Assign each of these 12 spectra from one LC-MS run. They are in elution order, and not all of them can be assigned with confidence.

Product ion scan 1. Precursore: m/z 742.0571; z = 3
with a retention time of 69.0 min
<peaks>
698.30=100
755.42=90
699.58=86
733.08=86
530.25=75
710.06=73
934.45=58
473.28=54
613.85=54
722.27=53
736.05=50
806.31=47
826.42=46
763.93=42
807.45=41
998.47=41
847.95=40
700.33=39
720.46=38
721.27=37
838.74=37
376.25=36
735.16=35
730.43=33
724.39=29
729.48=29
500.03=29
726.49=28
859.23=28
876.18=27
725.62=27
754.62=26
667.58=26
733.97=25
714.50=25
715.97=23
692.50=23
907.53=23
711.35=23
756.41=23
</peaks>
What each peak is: y13(2+) = 699.58; y14(2+) = 735.16; y18(2+) = 876.18; b3 = 473.28; b4 = 530.25; b7 = 755.42; b8 = 826.42; y15-18(2+) = 754.62; b6 or b12(2+) = 698.30; precursor-18(3+) = 736.05; b7+i = 756.41
Ranking:
#1 (tmt)-GDAGAPGAPGGK(tmt)GDAGAPGER via the M+1 peak (tentative, 45%)

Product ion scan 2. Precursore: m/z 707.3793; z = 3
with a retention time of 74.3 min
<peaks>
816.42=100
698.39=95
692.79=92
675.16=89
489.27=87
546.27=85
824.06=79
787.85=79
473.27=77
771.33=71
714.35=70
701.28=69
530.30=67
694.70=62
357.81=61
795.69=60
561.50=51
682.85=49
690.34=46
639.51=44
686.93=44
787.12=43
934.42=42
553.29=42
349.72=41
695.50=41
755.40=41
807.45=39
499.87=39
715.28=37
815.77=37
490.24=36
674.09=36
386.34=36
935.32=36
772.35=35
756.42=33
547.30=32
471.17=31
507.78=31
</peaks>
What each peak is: no assignments
Ranking: no peptide assigned

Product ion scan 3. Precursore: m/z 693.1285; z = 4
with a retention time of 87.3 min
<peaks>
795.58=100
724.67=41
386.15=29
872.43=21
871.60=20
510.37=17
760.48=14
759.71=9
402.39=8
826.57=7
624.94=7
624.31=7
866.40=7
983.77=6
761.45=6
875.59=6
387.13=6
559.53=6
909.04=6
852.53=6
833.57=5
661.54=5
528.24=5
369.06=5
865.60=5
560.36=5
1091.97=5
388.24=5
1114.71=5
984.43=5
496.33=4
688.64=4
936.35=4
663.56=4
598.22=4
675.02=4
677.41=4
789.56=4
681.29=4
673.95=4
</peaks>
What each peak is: y3 = 386.15; y5 = 598.22; y12(2+) = 661.54; y16(2+) = 875.59; y18(2+) = 983.77; b3(2+) = 402.39; b5(2+) = 510.37; b10(2+) = 759.71; b11(2+) = 795.58; b4-18 = 872.43; b9(2+) or b16(3+) = 724.67; y3+i = 387.13
Ranking:
#1 (tmt)-K(tmt)SESEVEEAAAIIAQRPDNPR via the M+1 peak (good, 85%)
Molecular formula: C112[13C]8H200N32[15N]2O40
From protein: Drebrin (DBN1, Q16643)
Location: 271-291
Stretches of unproven order: K1-E3, S4-E5, V6-A9, I12-R16, P17-D18, N19-R21

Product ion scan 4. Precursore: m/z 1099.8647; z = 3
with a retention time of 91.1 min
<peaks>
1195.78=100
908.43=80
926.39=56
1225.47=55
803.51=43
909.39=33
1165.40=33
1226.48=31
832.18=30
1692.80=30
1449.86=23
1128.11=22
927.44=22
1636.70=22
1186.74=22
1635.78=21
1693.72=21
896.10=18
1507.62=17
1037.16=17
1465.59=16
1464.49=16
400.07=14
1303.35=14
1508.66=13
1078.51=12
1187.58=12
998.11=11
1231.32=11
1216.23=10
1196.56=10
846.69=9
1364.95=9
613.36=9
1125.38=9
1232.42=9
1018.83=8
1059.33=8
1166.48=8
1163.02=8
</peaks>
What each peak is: y10 = 926.39; y13 = 1225.47; y13(2+) = 613.36; y17(2+) = 803.51; y18(2+) = 832.18; y19(2+) = 896.10; y21(2+) = 998.11; y25(2+) = 1195.78; y26(2+) = 1231.32; y29(2+) = 1364.95; y31(2+) = 1449.86; b2 = 400.07; b8 = 908.43; b10 = 1078.51; b14 = 1507.62; b15 = 1635.78; b16 = 1692.80; b16(2+) = 846.69; b20(2+) = 1037.16; b23(2+) = 1186.74; b8+i = 909.39; y10+i = 927.44; y13+i = 1226.48; b15+i = 1636.70; b16+i = 1693.72
Ranking:
#1 (tmt)-GLP(ox)GPP(ox)GAP(ox)GPQGFQGPPGEP(ox)GEPGASGPMGPR (speculative, 35%)

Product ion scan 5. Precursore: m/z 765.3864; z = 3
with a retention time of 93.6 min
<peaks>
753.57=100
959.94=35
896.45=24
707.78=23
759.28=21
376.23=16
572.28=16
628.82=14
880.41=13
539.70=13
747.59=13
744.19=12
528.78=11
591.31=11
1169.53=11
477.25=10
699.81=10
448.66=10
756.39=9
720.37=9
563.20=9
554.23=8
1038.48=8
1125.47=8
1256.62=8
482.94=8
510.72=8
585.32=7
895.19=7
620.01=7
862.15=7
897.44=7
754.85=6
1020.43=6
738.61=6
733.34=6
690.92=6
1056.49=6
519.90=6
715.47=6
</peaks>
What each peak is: y1 = 376.23; y2 = 477.25; y3 = 591.31; y4 = 720.37; y5 = 880.41; y7 = 1038.48; y7(2+) = 519.90; y8 = 1125.47; y8(2+) = 563.20; y10(2+) = 699.81; y11(2+) = 756.39; y13(2+) = 862.15; b3 = 572.28; b6 = 896.45; b7 = 1056.49; b7(2+) = 528.78; b8 = 1169.53; b8(2+) = 585.32; b9 = 1256.62; b9(2+) = 628.82; b11(2+) = 707.78; b15(2+) = 959.94; y7-18 = 1020.43; y10-18(2+) = 690.92; b3-18 or y8-18(2+) = 554.23; b6+i = 897.44
Ranking:
#1 (tmt)-DLNPNIC(cam)LSGTC(cam)ENTK(tmt) (firm, 99%)
Molecular formula: C89[13C]8H162N24[15N]2O33S2
From protein: Fibrillin-1 (FBN1, P35555)
Location: 1285-1300
Stretches of unproven order: D1-N3, P4-N5, G10-T11

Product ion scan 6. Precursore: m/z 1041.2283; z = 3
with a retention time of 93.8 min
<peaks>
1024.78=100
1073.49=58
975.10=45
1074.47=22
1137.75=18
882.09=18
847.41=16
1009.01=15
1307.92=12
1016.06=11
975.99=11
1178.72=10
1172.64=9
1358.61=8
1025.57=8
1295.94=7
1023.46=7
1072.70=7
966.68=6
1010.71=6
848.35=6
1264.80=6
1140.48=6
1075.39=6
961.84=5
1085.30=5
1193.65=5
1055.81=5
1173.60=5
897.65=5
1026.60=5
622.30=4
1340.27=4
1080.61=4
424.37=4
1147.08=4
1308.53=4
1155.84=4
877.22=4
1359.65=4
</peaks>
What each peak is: y3 = 622.30; y5 = 847.41; y7 = 1073.49; y8 = 1172.64; y10 = 1358.61; y22(2+) = 1340.27; b7 = 1023.46; b9 = 1193.65; b10 = 1264.80; b14(2+) = 882.09; b16(2+) = 975.10; b17(2+) = 1024.78; b19(2+) = 1137.75; b22(2+) = 1307.92; b17-17(2+) or b17-18(2+) = 1016.06; y5+i = 848.35; y7+i = 1074.47; y8+i = 1173.60; y10+i = 1359.65
Ranking:
#1 (tmt)-VLRPQVTAVAQQNQGEVPEPQDMK(tmt) via the M+1 peak (fair, 65%)
#2 (tmt)-VLRPQVTAVAQQNQ(deam)GEVPEPQDMK(tmt) (speculative, 5%)
#3 (tmt)-VLRPQVTAVAQQN(deam)QGEVPEPQDMK(tmt) (speculative, 5%)
#4 (tmt)-VLRPQVTAVAQ(deam)QNQGEVPEPQDMK(tmt) (speculative, 5%)

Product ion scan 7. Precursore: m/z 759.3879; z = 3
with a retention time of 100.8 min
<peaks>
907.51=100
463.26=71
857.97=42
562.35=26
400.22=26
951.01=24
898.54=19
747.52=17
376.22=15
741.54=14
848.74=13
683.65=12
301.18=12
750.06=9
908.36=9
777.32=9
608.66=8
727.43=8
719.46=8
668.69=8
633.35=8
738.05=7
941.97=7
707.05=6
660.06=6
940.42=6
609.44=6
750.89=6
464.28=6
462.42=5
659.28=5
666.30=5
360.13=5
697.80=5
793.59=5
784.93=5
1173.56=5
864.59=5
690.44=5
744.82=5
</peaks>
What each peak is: y1 = 376.22; y2 = 463.26; y3 = 562.35; y4 = 690.44; y6 = 864.59; y10(2+) = 668.69; y11(2+) = 719.46; b11(2+) = 633.35; b12(2+) = 707.05; b13(2+) = 750.06; b15(2+) = 857.97; b16(2+) = 907.51; b17(2+) = 951.01; y10-18(2+) = 660.06; b12-18(2+) = 697.80; b13-18(2+) = 741.54; b14-18(2+) = 784.93; b15-18(2+) = 848.74; b16-18(2+) = 898.54; b17-18(2+) = 941.97; y5 or y12(2+) = 777.32; y2+i = 464.28
Ranking:
#1 C(cam)HVEVVDTPDIFSSQVSK(tmt) (firm, 99%)
Molecular formula: C96[13C]4H159N24[15N]O33S
From protein: GTPase IMAP family member 1 (GIMAP1, Q8WWP7)
Location: 76-93
Stretches of unproven order: C1-D7, P9-I11

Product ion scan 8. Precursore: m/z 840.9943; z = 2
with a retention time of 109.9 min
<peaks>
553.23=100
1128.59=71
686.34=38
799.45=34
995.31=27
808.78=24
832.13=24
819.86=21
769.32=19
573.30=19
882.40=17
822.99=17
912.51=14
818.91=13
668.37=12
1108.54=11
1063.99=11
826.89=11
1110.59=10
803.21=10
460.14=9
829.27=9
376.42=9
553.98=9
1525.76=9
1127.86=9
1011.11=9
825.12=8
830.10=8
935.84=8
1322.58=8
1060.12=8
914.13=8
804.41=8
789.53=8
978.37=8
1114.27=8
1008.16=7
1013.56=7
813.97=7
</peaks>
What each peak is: y5 = 553.23; y7 = 769.32; y8 = 882.40; y10 = 1108.54; y12 = 1322.58; b2 = 460.14; b3 = 573.30; b4 = 686.34; b5 = 799.45; b6 = 912.51; b7 = 1013.56; b8 = 1128.59; y9-17 = 978.37; b4-18 = 668.37; b8-18 = 1110.59; precursor-18(2+) = 832.13
Ranking:
#1 (tmt)-ETLILITN(deam)GLHAR (firm, 98%)
Molecular formula: C72[13C]4H130N19[15N]O22
From protein: Hyaluronan and proteoglycan link protein 2 (HAPLN2, Q9GZV7)
Location: 80-92
Stretches of unproven order: G9-R13

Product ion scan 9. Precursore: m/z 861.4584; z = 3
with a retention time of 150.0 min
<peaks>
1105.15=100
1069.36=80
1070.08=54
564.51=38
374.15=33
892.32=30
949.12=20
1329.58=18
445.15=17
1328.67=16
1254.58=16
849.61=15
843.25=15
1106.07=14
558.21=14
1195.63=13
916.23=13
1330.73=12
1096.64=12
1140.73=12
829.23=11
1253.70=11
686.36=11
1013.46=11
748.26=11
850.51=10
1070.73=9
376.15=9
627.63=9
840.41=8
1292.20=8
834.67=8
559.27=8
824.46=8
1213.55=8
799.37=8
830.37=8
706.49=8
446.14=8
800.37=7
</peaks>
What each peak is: y3 = 374.15; y4 = 445.15; y5 = 558.21; y6 = 686.36; y7 = 799.37; y11 = 1253.70; y11(2+) = 627.63; b6 = 829.23; b9(2+) = 564.51; b11 = 1329.58; b14(2+) = 843.25; b15(2+) = 892.32; b16(2+) = 949.12; b17(2+) = 1013.46; b18(2+) = 1069.36; b19(2+) = 1105.15; b20(2+) = 1140.73; b21-18(2+) = 1195.63; b6+i = 830.37; b11+i = 1330.73
Ranking:
#1 (tmt)-AIGQTELNASN(deam)PEEVLQLAAQR (speculative, 30%)
#2 (tmt)-AIGQ(deam)TELNASNPEEVLQLAAQR (speculative, 25%)
#3 (tmt)-AIGQTELN(deam)ASNPEEVLQLAAQR (speculative, 20%)

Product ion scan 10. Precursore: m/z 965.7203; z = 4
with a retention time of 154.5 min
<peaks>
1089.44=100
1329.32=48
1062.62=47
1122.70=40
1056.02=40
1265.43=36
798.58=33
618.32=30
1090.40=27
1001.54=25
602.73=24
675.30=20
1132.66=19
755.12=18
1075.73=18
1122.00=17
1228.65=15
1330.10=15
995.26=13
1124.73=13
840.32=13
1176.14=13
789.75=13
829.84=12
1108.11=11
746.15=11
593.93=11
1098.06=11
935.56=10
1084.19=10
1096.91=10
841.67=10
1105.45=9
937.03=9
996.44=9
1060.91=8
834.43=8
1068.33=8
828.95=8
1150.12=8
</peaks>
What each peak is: y3 = 618.32; y8 = 1105.45; y14(2+) = 834.43; y16(2+) = 935.56; y22(2+) = 1228.65; y29(3+) = 1089.44; b5 = 840.32; b18(2+) = 1096.91; b19(2+) = 1132.66; b20(2+) = 1176.14
Ranking:
#1 (tmt)-C(cam)FGFVTYSNVEEADAAMAASPHAVDGN(deam)TVELK(tmt) (fair, 70%)

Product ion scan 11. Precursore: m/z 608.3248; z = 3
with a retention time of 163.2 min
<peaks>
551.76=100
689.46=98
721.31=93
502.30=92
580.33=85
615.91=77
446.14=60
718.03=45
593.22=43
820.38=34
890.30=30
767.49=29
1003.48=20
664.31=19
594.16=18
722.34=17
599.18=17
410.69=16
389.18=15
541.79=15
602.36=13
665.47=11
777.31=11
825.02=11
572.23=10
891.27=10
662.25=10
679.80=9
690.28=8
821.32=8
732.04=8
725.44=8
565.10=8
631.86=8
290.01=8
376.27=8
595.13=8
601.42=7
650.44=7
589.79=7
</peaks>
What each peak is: y2 = 290.01; y3 = 389.18; y4 = 446.14; y5 = 593.22; y6 = 664.31; y7 = 721.31; y8 = 820.38; y8(2+) = 410.69; b3 = 565.10; b4 = 662.25; b5 = 777.31; b6 = 890.30; b7 = 1003.48; b7(2+) = 502.30; b8(2+) = 551.76; b9(2+) = 580.33; b10(2+) = 615.91; b11(2+) = 689.46; b12(2+) = 718.03; b13(2+) = 767.49; b14(2+) = 825.02; precursor-18(3+) = 602.36; y5+i = 594.16; y7+i = 722.34; y8+i = 821.32; b6+i = 891.27
Ranking:
#1 (tmt)-N(deam)GYPDLIVGAFGVDR (good, 95%)
Molecular formula: C80[13C]4H128N19[15N]O25
From protein: Integrin alpha-V (ITGAV, P06756)
Location: 447-461
Stretches of unproven order: N1-Y3

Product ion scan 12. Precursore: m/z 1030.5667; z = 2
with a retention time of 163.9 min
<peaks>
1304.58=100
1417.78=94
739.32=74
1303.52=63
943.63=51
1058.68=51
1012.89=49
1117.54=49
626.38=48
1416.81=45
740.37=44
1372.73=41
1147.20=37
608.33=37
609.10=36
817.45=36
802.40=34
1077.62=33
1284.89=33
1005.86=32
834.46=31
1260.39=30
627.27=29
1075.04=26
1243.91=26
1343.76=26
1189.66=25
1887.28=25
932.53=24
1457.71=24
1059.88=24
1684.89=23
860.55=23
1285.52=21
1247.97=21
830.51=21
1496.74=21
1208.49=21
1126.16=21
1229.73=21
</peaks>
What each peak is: y5 = 830.51; y6 = 943.63; y7 = 1058.68; y9 = 1243.91; y10 = 1372.73; b5 = 817.45; b8 = 1117.54; b10 = 1343.76; b11 = 1457.71; b13 = 1684.89; a6 = 860.55
Ranking:
#1 (tmt)-DTLQ(deam)EANDILNNLK(tmt) (good, 90%)
Molecular formula: C83[13C]8H152N20[15N]2O31
From protein: Laminin subunit gamma-1 (LAMC1, P11047)
Location: 1358-1371
Stretches of unproven order: D1-Q4, A6-N7, N12-L13

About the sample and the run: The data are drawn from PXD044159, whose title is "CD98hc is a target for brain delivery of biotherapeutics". organism=Homo sapiens. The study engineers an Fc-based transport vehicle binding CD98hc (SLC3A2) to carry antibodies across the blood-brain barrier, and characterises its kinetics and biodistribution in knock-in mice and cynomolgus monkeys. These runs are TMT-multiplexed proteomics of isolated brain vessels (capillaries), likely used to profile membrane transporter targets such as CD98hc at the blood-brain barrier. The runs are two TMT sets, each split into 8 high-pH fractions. Protease for the digest: trypsin. Recorded with CID fragmentation (instrument: Orbitrap Fusion). Fragments were measured at unit resolution, so match them within 0.5 m/z.